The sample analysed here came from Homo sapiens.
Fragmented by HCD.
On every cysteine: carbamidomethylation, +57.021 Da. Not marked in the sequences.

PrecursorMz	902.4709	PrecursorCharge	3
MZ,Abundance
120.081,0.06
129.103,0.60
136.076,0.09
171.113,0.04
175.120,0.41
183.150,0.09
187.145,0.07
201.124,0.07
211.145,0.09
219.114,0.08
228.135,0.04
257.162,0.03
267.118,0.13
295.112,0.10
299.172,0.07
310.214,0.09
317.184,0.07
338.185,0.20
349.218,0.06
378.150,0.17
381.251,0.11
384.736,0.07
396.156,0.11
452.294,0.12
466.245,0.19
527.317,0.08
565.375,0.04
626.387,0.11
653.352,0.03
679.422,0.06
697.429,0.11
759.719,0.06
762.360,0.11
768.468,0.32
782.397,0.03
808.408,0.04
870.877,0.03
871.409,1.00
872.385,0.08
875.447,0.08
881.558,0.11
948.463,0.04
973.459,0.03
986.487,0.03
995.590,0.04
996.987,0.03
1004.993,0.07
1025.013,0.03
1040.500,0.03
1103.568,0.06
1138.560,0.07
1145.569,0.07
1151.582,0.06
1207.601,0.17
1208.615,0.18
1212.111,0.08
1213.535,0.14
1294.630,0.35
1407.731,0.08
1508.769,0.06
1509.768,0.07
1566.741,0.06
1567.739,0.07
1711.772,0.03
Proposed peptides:
- LRKVFDKYM[Oxidation]TISGFQIEETIDR - 0.90
Elemental formula: C121H193N31O37S
Precursor error: +0.5 ppm
Backbone bonds with an ion: 8 of 21
Protein match: Annexin A5 (ANXA5, P08758)
Location: 206-227
Peak labels:
120.081  Imm-F
136.076  Imm-Y
175.120  y1+
762.360  y6+
875.447  y7+
986.487  y8-NH3+
1145.569  y19-H2O++
1207.601  y10+
1208.615  b20++
1294.630  y11+
1407.731  y12+
1508.769  y13+
1509.768  y13+ isotope